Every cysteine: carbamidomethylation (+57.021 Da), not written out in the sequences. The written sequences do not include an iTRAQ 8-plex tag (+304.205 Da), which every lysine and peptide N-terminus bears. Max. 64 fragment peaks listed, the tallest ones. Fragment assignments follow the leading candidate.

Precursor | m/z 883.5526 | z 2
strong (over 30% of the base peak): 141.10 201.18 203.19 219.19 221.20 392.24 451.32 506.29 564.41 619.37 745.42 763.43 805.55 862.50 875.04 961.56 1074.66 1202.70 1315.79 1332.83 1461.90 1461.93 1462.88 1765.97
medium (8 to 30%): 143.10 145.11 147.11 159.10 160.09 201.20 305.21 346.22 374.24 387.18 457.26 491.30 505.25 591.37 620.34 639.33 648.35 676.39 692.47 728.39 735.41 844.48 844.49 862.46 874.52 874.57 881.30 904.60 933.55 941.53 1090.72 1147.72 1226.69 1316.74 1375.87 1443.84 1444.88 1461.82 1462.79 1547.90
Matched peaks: 451.32 y1 +K; 564.41 y2 +L; 692.47 y3 +Q; 805.55 y4 +L; 904.60 y5 +V; 1090.72 y7 +SV; 1147.72 y8 +G; 392.24 b1 +S; 506.29 b2 +N; 619.37 b3 +L; 676.39 b4 +G; 763.43 b5 +S; 862.50 b6 +V; 961.56 b7 +V; 1074.66 b8 +L; 1202.70 b9 +Q; 1315.79 b10 +L; 745.42 b5-H2O; 844.48 b6-H2O; 591.37 a3; 875.04 p-NH3^2
Interpretation: SNLGSVVLQLK 99%
Calculated mass: 1765.0923 Da
Precursor error: -0.9 ppm
Intensity explained: 48%
From protein: ATP-dependent RNA helicase DHX15 (Dhx15, O35286)
Protein positions: 505-515
Species: Mus musculus
Measured neutral mass: 1765.091 Da
Residues whose order the peaks leave open: none

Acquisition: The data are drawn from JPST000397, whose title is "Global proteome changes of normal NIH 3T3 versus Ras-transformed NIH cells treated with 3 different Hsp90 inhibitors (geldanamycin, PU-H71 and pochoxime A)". Sample species: Mus musculus. Sample conditions: material: cultured fibroblast cells; time: 24 h treatment; medium: DMEM with 10% fetal bovine serum; mixed in run: normal NIH-3T3 and Ras-transformed NIH-3T3 cells treated with vehicle (DMSO), geldanamycin, PU-H71 or pochoxime A. Digested with trypsin. For these measurements the instrument was TripleTOF 5600.